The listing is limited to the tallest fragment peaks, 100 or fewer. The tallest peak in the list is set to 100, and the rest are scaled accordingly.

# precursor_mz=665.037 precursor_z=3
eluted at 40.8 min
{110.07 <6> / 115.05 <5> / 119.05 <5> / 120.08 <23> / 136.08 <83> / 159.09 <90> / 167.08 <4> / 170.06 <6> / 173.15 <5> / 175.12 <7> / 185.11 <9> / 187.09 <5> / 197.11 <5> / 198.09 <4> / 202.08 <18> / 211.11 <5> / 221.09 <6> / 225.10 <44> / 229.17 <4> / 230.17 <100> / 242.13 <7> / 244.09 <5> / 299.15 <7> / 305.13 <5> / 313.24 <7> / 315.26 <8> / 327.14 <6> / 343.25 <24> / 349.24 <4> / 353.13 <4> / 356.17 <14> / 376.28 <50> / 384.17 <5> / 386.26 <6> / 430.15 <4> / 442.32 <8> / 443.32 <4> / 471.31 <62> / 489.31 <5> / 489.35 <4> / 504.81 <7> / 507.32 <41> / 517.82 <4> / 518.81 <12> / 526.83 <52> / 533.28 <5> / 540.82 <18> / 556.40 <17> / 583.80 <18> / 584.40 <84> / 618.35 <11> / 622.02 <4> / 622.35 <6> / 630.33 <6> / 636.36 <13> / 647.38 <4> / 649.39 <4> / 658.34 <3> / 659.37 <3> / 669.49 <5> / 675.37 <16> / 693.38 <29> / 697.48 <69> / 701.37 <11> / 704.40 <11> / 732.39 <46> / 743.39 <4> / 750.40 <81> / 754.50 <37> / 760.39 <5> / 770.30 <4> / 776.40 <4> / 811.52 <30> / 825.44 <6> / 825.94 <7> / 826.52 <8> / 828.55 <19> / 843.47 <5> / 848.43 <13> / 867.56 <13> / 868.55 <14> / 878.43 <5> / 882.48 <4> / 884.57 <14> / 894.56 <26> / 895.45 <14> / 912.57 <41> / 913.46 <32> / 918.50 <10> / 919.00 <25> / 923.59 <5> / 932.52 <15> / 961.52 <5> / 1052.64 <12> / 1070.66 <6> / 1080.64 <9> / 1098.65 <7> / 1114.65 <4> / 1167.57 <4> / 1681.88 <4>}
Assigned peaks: none
Sequences that fit: no peptide assigned

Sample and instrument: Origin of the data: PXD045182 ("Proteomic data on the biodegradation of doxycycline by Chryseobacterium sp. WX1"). The biological material was derived from Chryseobacterium sp. P567. Cells lysed in 8 M urea/1% SDS with sonication, BCA quantified, reduced, alkylated, digested; peptides TMT-labelled, pooled, fractionated by high-pH C18 UPLC; fractions analysed on Orbitrap Exploris 480. Sample details: strain: WX1; material: cells; time: 24 h; medium: doxycycline degradation medium. Protein cleavage by trypsin. Acquisition details: instrument Orbitrap Exploris 480, fragmentation HCD.